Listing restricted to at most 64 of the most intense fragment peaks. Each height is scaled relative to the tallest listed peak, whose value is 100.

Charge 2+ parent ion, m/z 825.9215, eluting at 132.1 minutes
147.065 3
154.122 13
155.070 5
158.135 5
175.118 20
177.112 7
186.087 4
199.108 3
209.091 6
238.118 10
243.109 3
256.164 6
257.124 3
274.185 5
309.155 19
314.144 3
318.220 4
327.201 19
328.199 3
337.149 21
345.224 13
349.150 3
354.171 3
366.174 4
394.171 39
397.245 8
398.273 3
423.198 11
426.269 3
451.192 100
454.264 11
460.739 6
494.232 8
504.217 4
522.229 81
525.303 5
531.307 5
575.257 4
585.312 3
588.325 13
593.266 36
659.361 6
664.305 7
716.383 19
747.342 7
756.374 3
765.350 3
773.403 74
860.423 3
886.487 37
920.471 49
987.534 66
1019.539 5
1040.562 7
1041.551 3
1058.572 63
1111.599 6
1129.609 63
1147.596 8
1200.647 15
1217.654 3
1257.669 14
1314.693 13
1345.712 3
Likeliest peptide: [Gln->pyro-Glu]-QPGAGGAAATLGGAGWAVR
Conf.: confident, 99%
Formula: C72H111N23O22 | Calculated mass: 1649.8274 Da | Explained intensity: 82% | Precursor neutral mass: 1649.828 Da | Stretches of unproven order: Q1-P2, G3-A4
Fragment ions:
mz,ion
175.118,y1
186.087,internal-GAG
209.091,b2
238.118,a3
243.109,internal-GAGG
257.124,internal-AGGA
274.185,y2
309.155,a4
328.199,y3-NH3
337.149,b4
345.224,y3
366.174,a5
394.171,b5
423.198,a6
451.192,b6
494.232,a7
504.217,b7-H2O
522.229,b7
531.307,y4
575.257,b8-H2O
588.325,y5
593.266,b8
659.361,y6
664.305,b9
716.383,y7
747.342,b10-H2O
756.374,y8-NH3
765.350,b10
773.403,y8
860.423,b11-H2O
886.487,y9
987.534,y10
1040.562,y11-H2O
1041.551,y11-NH3
1058.572,y11
1111.599,y12-H2O
1129.609,y12
1200.647,y13
1257.669,y14
1314.693,y15

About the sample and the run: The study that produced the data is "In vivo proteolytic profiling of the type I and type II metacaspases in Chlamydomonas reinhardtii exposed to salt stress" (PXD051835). The sample was sourced from Chlamydomonas reinhardtii. Sample conditions: material: cells; extract: N-terminal peptides enriched by strong cation exchange; mix: wild type (light label) and metacaspase mutant (heavy label). Proteolysis was carried out with trypsin. For these measurements the instrument was Q Exactive HF and fragmentation was done by HCD.